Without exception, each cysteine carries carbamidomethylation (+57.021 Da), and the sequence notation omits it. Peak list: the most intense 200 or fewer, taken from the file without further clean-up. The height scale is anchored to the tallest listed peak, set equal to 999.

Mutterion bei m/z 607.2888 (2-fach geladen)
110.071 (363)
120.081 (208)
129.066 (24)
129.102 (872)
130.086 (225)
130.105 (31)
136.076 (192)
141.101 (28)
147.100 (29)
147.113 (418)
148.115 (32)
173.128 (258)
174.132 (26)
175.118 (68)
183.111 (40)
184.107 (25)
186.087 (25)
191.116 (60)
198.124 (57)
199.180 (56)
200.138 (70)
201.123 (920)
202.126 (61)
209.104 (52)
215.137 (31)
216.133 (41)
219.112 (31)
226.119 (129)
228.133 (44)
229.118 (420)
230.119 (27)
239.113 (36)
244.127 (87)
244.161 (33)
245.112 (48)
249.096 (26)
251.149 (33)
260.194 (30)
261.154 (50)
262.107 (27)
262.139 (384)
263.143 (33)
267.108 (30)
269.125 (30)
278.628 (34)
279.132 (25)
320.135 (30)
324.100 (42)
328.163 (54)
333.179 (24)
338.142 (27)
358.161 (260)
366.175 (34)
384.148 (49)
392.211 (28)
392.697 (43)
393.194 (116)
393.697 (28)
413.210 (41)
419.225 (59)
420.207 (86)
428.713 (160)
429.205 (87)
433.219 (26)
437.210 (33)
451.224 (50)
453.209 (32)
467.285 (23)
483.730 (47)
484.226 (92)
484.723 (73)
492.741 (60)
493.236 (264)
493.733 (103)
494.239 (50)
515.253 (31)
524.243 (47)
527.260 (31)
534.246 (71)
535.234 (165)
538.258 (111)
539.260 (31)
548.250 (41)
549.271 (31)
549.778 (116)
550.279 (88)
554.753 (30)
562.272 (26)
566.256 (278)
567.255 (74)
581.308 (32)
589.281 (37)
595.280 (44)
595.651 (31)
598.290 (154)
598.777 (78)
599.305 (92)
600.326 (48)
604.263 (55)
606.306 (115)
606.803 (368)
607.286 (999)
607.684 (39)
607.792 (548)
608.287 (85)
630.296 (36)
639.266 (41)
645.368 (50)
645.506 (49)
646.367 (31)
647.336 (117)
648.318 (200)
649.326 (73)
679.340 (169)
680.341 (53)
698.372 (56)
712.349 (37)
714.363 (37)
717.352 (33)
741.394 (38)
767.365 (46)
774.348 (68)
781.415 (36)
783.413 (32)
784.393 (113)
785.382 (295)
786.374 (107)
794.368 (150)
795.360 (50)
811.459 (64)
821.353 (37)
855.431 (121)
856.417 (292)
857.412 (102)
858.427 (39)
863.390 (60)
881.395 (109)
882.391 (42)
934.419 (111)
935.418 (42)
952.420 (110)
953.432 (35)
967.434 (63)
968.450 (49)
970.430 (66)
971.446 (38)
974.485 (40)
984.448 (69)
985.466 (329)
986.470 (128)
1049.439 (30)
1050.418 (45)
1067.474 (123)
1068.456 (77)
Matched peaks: 147.113 (y1), 262.139 (y2), 333.179 (y3), 420.207 (y4), 535.234 (y5), 648.318 (y6), 785.382 (y7), 393.194 (y7^2+), 856.417 (y8), 428.713 (y8^2+), 985.466 (y9), 493.236 (y9^2+), 549.778 (y10^2+), 229.118 (b2), 358.161 (b3), 429.205 (b4), 566.256 (b5), 679.340 (b6), 794.368 (b7), 881.395 (b8), 952.420 (b9), 1067.474 (b10), 534.246 (b10^2+), 129.102 (y1-H2O), 130.086 (y1-NH3), 244.127 (y2-H2O), 245.112 (y2-NH3), 767.365 (y7-H2O), 967.434 (y9-H2O), 968.450 (y9-NH3), 484.226 (y9-H2O^2+), 548.250 (b5-H2O), 863.390 (b8-H2O), 934.419 (b9-H2O), 1049.439 (b10-H2O), 1050.418 (b10-NH3), 201.123 (a2), 598.290 (precursor-H2O^2+), 598.777 (precursor-NH3^2+), 607.286 (precursor^2+), 209.104 (int AH), 251.149 (int HI), 366.175 (int HID), 453.209 (int HIDS), 110.071 (imm. H), 130.105 (y1-H2O isotope), 148.115 (y1 isotope), 202.126 (a2 isotope), 230.119 (b2 isotope), 263.143 (y2 isotope), 393.697 (y7^2+ isotope), 550.279 (y10^2+ isotope), 567.255 (b5 isotope), 607.792 (precursor^2+ isotope), 649.326 (y6 isotope), 680.341 (b6 isotope), 882.391 (b8 isotope), 935.418 (b9-H2O isotope), 953.432 (b9 isotope), 986.470 (y9 isotope)
Matches:
- DLEAHIDSAN[+0.9840]K - 99%
Modifications: deamidation on N10 | Elemental formula: C50H80N14O21 | Cleavages seen: 10 of 10 | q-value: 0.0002 | From protein: Myosin-9 (MYH9, P35579) | Position in protein: 1621-1631 | Organism: Homo sapiens | Precursor neutral mass: 1212.563 Da | Order taken from the database: none

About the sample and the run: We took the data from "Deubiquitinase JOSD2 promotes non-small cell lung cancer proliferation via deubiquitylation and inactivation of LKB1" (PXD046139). The sample originates from Homo sapiens. Sample details: material: cell lysate affinity pull-down. Digestion was done with trypsin. Spectra from Q Exactive Plus, fragmentation method HCD.